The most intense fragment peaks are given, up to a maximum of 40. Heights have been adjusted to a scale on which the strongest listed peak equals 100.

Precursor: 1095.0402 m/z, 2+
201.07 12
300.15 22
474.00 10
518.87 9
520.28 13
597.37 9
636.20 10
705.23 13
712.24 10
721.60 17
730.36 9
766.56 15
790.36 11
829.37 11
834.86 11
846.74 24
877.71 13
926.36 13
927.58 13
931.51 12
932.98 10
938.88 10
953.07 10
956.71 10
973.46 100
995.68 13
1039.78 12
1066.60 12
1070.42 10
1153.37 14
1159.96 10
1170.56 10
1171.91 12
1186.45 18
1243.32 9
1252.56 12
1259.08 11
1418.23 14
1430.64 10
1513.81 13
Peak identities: 300.15 = b3, 926.36 = y8, 201.07 = b2, 829.37 = y7, 790.36 = b7-18, 474.00 = y4
Rank 1: AEVFFVDSAC[+57.0215]HPQNIEVVK
Match confidence: 0.90
Not ruled out: none found
Precursor mass error: +1.6 ppm; Intensity explained: 14%; Cleavages seen: 5 of 18; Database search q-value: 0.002; From protein: Glycine dehydrogenase (decarboxylating) (gcvP, Q10UY1); Protein's organism: Trichodesmium erythraeum; Observed mass: 2188.066 Da; Order not shown by the fragments: A1-E2, F4-H11, Q13-I15, E16-K19

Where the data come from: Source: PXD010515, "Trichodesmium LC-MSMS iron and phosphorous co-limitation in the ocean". The sample analysed here came from Trichodesmium erythraeum IMS101. Sample conditions: strain: IMS101. Digestion of the proteins employed trypsin. Instrument for these spectra: Orbitrap Fusion. Low-resolution MS/MS; allow 0.5 m/z on fragment masses.